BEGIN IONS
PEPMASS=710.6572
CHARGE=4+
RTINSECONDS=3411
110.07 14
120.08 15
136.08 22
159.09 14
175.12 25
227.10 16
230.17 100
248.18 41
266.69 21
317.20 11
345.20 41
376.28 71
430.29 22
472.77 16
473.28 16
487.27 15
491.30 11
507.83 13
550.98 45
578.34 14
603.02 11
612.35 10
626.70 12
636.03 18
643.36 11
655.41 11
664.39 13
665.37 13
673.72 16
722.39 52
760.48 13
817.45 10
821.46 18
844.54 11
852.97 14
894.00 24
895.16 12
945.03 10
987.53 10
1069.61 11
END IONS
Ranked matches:
#1 (+229.16)-SIPVQLSDRRPGDAIALVGSSDK(+229.16) (0.99)
Chemical formula: C117[13C]8H213N33[15N]2O39
Monoisotopic mass: 2838.5969 Da
Intensity explained: 53%
Backbone bonds with an ion: 12 of 22
Source protein: UDP-glucose 4-epimerase (Synpcc7942_0320, Q31RG7)
Taxon: Synechococcus elongatus
Fragment annotation: y(1) (376.28), y(2) (491.30), y(3) (578.34), y(4) (665.37), y(5) (722.39), y(6) (821.46), b(1) (317.20), b(2) (430.29), b(8) (1069.61), b(13)^3 (550.98), b(15)^3 (612.35), b(16)^3 (636.03), b(17)^3 (673.72), b(13)-NH3^2 (817.45), b(14)-NH3^2 (852.97), b(16)-NH3^2 (945.03), cleaved tag (230.17)

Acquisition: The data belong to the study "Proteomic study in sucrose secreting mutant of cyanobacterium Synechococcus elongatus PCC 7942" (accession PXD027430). The sample was obtained from Synechococcus elongatus PCC 7942 = FACHB-805. Conditions of this sample: strain: PCC 7942. Enzyme used for proteolysis: trypsin. Analysis was carried out on Q Exactive HF.